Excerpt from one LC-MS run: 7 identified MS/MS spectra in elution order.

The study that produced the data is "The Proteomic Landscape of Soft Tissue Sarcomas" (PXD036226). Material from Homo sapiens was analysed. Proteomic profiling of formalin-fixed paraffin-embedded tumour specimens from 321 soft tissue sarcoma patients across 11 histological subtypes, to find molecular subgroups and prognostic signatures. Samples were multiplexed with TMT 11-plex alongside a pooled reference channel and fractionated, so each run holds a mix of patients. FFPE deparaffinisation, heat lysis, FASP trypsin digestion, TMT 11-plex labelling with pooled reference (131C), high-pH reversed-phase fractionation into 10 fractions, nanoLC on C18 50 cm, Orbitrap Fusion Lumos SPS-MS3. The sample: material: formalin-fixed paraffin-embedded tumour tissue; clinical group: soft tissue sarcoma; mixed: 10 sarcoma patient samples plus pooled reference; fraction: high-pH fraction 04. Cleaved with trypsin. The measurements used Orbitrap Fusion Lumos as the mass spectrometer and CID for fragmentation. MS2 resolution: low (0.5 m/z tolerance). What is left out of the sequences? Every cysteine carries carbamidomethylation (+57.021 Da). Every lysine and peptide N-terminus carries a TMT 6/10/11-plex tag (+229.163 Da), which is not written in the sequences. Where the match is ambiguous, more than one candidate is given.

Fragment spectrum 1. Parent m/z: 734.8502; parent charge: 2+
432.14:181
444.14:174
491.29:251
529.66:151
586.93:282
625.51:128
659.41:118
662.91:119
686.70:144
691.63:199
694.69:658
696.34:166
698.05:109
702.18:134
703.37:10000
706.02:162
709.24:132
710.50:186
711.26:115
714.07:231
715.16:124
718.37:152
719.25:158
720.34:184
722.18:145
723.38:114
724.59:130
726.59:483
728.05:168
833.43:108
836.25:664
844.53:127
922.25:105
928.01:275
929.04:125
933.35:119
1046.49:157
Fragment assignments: -
Top candidate: VDEETENTM[+15.9949]R
Estimated probability: 90%
Calculated mass: 1467.6714 Da
Share of listed intensity explained: 0%
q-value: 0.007
Precursor neutral mass: 1467.686 Da

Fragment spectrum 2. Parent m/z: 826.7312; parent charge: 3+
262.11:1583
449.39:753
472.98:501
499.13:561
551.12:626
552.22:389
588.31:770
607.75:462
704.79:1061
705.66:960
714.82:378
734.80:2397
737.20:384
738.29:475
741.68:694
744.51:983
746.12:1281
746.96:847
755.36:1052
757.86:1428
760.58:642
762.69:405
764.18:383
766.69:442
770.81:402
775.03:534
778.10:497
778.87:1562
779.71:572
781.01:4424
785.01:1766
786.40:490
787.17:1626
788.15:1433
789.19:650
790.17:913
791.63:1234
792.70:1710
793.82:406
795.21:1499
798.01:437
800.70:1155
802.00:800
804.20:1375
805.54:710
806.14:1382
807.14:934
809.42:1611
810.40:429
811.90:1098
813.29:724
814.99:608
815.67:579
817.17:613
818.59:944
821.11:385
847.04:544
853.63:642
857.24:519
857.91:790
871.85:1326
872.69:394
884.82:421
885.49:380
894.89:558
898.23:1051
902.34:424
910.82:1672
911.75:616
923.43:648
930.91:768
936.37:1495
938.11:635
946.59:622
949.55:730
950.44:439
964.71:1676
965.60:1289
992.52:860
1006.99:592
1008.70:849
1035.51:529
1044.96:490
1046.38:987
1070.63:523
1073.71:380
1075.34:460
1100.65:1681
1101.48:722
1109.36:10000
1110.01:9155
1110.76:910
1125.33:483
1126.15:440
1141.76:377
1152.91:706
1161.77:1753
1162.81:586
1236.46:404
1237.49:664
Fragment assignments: y2 (262.11) | y5 (551.12) | b3 (588.31) | y7 (737.20) | b12++ (778.87) | b14++ (871.85) | y9 (923.43) | b16++ (964.71) | b19++ (1109.36) | y12 (1236.46)
Top candidate: TQEISRPNSPSEGEGESSDSR
Estimated probability: 90%
Calculated mass: 2477.1469 Da
Share of listed intensity explained: 18%
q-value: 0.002
Precursor neutral mass: 2477.172 Da

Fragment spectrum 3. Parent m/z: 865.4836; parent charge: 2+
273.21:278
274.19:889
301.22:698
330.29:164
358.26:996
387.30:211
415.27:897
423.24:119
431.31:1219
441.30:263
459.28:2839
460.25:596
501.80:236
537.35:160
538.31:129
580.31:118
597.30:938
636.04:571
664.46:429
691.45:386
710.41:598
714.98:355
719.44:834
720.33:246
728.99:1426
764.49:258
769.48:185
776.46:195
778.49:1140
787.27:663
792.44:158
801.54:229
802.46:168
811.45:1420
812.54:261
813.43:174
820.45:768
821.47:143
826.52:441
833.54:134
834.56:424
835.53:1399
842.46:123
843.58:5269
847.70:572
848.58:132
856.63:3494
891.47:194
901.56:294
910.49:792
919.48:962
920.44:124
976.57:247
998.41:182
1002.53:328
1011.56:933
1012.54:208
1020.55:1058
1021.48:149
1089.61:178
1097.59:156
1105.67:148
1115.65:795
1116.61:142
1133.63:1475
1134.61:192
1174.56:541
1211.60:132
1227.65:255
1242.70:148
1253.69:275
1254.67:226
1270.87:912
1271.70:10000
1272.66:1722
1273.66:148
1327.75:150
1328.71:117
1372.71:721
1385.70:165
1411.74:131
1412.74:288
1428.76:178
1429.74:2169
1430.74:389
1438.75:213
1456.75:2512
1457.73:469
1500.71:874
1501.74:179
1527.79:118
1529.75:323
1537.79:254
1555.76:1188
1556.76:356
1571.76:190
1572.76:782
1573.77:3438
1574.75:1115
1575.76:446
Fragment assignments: a1 (273.21) | y2 (274.19) | b1 (301.22) | b2 (358.26) | a3 (431.31) | b3-H2O (441.30) | b3 (459.28) | y4 (460.25) | y5 (597.30) | a5 (691.45) | y6 (710.41) | b5 (719.44) | b5 M+1 (720.33) | b12++ (728.99) | b13++ (778.49) | y7 (811.45) | y7 M+1 (812.54) | b6 (820.45) | b6 M+1 (821.47) | precursor-H2O++ (856.63) | b7-H2O (901.56) | y8 (910.49) | b7 (919.48) | b7 M+1 (920.44) | b8-H2O (1002.53) | y9 (1011.56) | y9 M+1 (1012.54) | b8 (1020.55) | b8 M+1 (1021.48) | b9-H2O (1115.65) | b9-H2O M+1 (1116.61) | b9 (1133.63) | b9 M+1 (1134.61) | y10 (1174.56) | y11-H2O (1253.69) | b10 (1270.87) | y11 (1271.70) | y11 M+1 (1272.66) | b11 (1327.75) | b11 M+1 (1328.71) | y12 (1372.71) | y13-NH3 (1412.74) | y13 (1429.74) | y13 M+1 (1430.74) | b12-H2O (1438.75) | b12 (1456.75) | b12 M+1 (1457.73) | b13-H2O (1537.79) | b13 (1555.76) | b13 M+1 (1556.76)
Top candidate: AGTPYTVTLHGEVR
Estimated probability: 99%
Calculated mass: 1728.9362 Da
Share of listed intensity explained: 67%
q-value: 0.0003
Precursor neutral mass: 1728.953 Da

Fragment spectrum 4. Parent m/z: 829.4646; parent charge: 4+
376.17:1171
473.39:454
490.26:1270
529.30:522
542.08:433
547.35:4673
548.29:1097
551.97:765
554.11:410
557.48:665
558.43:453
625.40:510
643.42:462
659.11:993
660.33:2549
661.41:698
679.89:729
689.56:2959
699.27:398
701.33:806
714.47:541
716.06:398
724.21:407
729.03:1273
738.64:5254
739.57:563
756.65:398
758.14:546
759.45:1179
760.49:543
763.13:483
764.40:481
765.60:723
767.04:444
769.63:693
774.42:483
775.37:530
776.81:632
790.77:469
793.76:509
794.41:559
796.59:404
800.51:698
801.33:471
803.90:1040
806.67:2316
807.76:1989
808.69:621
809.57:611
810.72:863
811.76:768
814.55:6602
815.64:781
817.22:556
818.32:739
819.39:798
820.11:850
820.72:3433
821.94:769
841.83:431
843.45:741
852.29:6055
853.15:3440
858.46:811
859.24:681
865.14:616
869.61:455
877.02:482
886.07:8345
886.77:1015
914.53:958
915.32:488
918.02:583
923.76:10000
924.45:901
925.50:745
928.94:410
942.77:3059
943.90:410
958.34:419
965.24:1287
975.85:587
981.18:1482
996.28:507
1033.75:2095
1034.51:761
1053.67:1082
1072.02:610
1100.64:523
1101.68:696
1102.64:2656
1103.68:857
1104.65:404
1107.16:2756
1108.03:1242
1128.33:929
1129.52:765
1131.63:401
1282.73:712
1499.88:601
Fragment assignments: y1 (376.17) | y2 (490.26) | y3-H2O (529.30) | y3 (547.35) | y3 M+1 (548.29) | y4 (660.33) | y4 M+1 (661.41) | b13+++ (689.56) | y15+++ (729.03) | b14+++ (738.64) | y5 (759.45) | y5 M+1 (760.49) | b4-H2O (764.40) | b9++ (794.41) | b16+++ (820.11) | b10++ (852.29) | y6 (858.46) | b18+++ (886.07) | b19+++ (923.76) | b20+++ (942.77) | b12++ (965.24) | b13++ (1033.75) | y8 (1102.64) | y8 M+1 (1103.68) | b14++ (1107.16) | b7 (1131.63)
Top candidate: EFIYYADVKDPEHFPFVVLGNK
Estimated probability: 99%
Calculated mass: 3313.7996 Da
Share of listed intensity explained: 51%
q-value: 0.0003
Precursor neutral mass: 3313.829 Da

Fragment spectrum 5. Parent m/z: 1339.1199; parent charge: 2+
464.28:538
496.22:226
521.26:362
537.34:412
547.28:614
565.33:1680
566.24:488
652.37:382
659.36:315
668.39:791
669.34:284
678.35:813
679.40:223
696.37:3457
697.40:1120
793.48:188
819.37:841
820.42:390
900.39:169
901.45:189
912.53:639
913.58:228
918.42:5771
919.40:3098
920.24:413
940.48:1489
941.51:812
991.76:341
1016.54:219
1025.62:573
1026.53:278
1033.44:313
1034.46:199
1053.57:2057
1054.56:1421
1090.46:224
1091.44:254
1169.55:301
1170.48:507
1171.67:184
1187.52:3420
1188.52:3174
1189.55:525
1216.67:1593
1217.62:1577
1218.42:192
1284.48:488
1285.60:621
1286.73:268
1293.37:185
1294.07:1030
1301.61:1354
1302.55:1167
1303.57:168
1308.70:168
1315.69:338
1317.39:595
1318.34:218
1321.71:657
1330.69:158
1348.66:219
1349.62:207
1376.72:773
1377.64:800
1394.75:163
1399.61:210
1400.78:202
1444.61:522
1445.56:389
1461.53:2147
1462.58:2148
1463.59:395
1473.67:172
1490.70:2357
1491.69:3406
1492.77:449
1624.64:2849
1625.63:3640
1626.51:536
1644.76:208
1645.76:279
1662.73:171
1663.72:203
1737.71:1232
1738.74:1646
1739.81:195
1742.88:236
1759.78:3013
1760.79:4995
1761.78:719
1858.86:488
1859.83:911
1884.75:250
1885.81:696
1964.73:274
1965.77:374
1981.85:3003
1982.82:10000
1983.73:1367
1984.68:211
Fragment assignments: b2 (464.28) | y4 (496.22) | a3 (537.34) | b3-H2O (547.28) | b3 (565.33) | b3 M+1 (566.24) | y5 (659.36) | a4 (668.39) | b4-H2O (678.35) | b4-H2O M+1 (679.40) | b4 (696.37) | b4 M+1 (697.40) | b5 (793.48) | y6 (819.37) | y6 M+1 (820.42) | y7-H2O (900.39) | a6 (912.53) | y7 (918.42) | y7 M+1 (919.40) | b6 (940.48) | b6 M+1 (941.51) | a7 (1025.62) | y8 (1033.44) | y8 M+1 (1034.46) | b7 (1053.57) | b7 M+1 (1054.56) | y9 (1090.46) | y10-H2O (1169.55) | y10-NH3 (1170.48) | y10-NH3 M+1 (1171.67) | y10 (1187.52) | y10 M+1 (1188.52) | b8 (1216.67) | y11-NH3 (1284.48) | y11 (1301.61) | y11 M+1 (1302.55) | a9 (1348.66) | b9 (1376.72) | b9 M+1 (1377.64) | y12-NH3 (1444.61) | y12-NH3 M+1 (1445.56) | y12 (1461.53) | b10-NH3 (1473.67) | b10 (1490.70) | y13 (1624.64) | b12 (1644.76) | y14 (1737.71) | y14 M+1 (1738.74) | b13-NH3 (1742.88) | b13 (1759.78) | b14 (1858.86) | y15 (1884.75) | y16-NH3 (1964.73) | y16-NH3 M+1 (1965.77) | y16 (1981.85)
Top candidate: FSTMPFLYCNPGDVCYYASR
Estimated probability: 99%
Calculated mass: 2676.2014 Da
Share of listed intensity explained: 60%
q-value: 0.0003
Precursor neutral mass: 2676.225 Da

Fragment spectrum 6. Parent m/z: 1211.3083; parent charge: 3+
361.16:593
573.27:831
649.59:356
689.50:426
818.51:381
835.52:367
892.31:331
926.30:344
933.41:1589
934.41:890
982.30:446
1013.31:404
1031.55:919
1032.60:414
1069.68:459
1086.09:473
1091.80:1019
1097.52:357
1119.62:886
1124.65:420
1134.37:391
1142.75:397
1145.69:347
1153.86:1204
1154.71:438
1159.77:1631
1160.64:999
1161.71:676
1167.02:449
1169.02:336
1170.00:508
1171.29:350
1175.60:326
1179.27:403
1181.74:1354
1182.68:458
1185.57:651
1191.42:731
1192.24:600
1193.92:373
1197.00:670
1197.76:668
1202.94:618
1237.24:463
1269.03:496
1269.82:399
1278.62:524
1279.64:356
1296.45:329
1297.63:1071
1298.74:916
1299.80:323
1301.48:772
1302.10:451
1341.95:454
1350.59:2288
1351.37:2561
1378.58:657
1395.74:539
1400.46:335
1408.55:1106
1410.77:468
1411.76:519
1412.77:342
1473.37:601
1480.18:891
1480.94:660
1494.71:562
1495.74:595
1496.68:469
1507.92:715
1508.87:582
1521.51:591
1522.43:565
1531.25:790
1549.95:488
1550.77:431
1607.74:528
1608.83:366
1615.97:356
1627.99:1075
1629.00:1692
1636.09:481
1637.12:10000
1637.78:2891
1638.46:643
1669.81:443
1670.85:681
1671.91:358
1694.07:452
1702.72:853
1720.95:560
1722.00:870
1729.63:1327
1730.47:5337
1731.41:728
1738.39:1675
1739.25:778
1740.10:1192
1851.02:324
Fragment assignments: b1 (361.16) | y5 (573.27) | b5 (818.51) | b6 (933.41) | b6 M+1 (934.41) | y7 (1031.55) | y7 M+1 (1032.60) | y16++ (1069.68) | y17++ (1119.62) | y18-H2O++ or b18-NH3++ (1159.77) | y8 (1160.64) | y8 M+1 (1161.71) | b9-H2O (1278.62) | y9 (1297.63) | y9 M+1 (1298.74) | y21++ (1350.59) | b10 (1395.74) | y10 (1410.77) | b21++ (1480.18) | b11 (1494.71) | b11 M+1 (1495.74) | y24++ (1507.92) | b12 (1607.74) | b12 M+1 (1608.83) | y12 (1669.81) | b13 (1722.00) | b26++ (1729.63)
Top candidate: MPCAEDYLSVVLNQLCVLHEKTPVSDR
Estimated probability: 99%
Calculated mass: 3630.8614 Da
Share of listed intensity explained: 27%
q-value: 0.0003
Precursor neutral mass: 3630.903 Da

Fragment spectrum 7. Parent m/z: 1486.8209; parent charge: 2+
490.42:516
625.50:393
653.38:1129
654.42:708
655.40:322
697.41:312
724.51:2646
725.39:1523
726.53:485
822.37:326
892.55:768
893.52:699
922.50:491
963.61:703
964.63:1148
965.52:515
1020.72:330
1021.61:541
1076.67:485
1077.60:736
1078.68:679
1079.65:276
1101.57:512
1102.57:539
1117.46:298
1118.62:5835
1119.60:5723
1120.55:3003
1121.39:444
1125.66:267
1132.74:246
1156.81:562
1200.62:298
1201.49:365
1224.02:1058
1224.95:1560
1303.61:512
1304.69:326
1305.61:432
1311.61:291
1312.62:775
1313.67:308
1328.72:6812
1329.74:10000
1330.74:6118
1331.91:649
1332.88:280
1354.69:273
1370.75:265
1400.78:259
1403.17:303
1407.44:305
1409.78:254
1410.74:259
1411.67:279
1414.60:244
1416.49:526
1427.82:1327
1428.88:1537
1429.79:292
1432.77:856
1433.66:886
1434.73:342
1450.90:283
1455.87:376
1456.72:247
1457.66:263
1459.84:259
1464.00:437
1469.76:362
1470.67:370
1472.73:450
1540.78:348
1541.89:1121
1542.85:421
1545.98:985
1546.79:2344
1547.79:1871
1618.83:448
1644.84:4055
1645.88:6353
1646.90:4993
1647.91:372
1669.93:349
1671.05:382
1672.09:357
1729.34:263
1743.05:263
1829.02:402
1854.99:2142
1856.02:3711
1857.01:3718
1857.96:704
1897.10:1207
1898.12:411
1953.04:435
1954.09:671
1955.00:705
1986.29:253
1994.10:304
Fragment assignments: b2 (490.42) | a3 (625.50) | b3 (653.38) | b4 (724.51) | b4 M+1 (725.39) | b6 (892.55) | b7 (963.61) | y8 (964.63) | y8 M+1 (965.52) | b8 (1020.72) | y9 (1021.61) | y21++ (1076.67) | b9 (1077.60) | y10-NH3 (1101.57) | y10 (1118.62) | b10-H2O (1156.81) | b11 (1303.61) | b11 M+1 (1304.69) | y12 (1328.72) | y13-H2O (1409.78) | y13-NH3 (1410.74) | y13-NH3 M+1 (1411.67) | b12-H2O (1414.60) | y13 (1427.82) | b12 (1432.77) | b12 M+1 (1433.66) | y14 (1540.78) | b13 (1545.98) | b14 (1644.84) | y15 (1669.93) | y15 M+1 (1671.05) | b16 (1854.99) | y18 (1953.04)
Top candidate: LFYAPAAGGPEELVPIPGNTNYAILR
Estimated probability: 99%
Calculated mass: 2971.6010 Da
Share of listed intensity explained: 34%
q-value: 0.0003
Precursor neutral mass: 2971.627 Da